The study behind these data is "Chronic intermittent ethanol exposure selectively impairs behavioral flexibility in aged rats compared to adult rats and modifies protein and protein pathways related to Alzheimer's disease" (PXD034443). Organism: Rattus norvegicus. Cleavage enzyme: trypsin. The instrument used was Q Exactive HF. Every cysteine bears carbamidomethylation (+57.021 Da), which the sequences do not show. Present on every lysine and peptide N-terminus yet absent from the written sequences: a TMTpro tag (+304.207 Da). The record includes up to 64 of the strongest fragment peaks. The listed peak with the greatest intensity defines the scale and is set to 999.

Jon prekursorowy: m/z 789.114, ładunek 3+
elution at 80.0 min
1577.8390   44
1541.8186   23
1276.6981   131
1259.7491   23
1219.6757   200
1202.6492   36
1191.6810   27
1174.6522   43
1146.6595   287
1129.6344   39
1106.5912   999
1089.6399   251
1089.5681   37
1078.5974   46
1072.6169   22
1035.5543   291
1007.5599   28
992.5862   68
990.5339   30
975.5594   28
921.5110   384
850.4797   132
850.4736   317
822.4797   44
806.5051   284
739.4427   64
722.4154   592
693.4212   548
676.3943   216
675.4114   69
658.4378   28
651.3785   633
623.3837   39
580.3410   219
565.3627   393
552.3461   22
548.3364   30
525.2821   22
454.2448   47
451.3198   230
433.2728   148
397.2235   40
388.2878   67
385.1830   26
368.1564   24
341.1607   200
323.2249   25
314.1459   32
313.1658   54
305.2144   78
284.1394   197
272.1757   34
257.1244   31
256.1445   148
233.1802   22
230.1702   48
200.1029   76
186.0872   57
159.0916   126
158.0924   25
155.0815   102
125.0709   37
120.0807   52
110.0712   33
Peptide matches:
1) QFAAQANAIGPWIQNK	99%
Chemical formula: C96[13C]14H171N25[15N]4O28 | Calculated monoisotopic mass: 2364.3199 Da | Explained intensity: 92% | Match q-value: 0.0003 | Protein match: Actinin alpha 2 (Actn2, A0A8I6ARF4) | Residues: 715-730 | Protein's organism: Rattus norvegicus | Measured neutral mass: 2364.320 Da
Fragment annotation:
| m/z | ion |
|---|---|
| 120.0807 | Imm-F |
| 155.0815 | int GP |
| 158.0924 | int AN-CO |
| 159.0916 | Imm-W |
| 186.0872 | int AN |
| 200.1029 | int AQ |
| 256.1445 | int PW-CO |
| 257.1244 | int ANA |
| 284.1394 | int PW |
| 305.2144 | tag ion |
| 314.1459 | int QAN |
| 341.1607 | int GPW |
| 385.1830 | int AQAN |
| 397.2235 | int PWI |
| 433.2728 | b1 |
| 451.3198 | y1 |
| 454.2448 | int IGPW |
| 525.2821 | int PWIQ |
| 548.3364 | y2-NH3 |
| 552.3461 | a2 |
| 565.3627 | y2 |
| 580.3410 | b2 |
| 623.3837 | a3 |
| 651.3785 | b3 |
| 675.4114 | y3-H2O |
| 676.3943 | y3-NH3 |
| 693.4212 | y3 |
| 722.4154 | b4 |
| 806.5051 | y4 |
| 822.4797 | a5 |
| 850.4736 | b5 |
| 921.5110 | b6 |
| 975.5594 | y5-NH3 |
| 992.5862 | y5 |
| 1007.5599 | a7 |
| 1035.5543 | b7 |
| 1072.6169 | y6-NH3 |
| 1078.5974 | a8 |
| 1089.5681 | b8-NH3 |
| 1089.6399 | y6 |
| 1106.5912 | b8 |
| 1129.6344 | y7-NH3 |
| 1146.6595 | y7 |
| 1191.6810 | a9 |
| 1202.6492 | b9-NH3 |
| 1219.6757 | b9 |
| 1259.7491 | y8 |
| 1276.6981 | b10 |
| 1541.8186 | b12-H2O |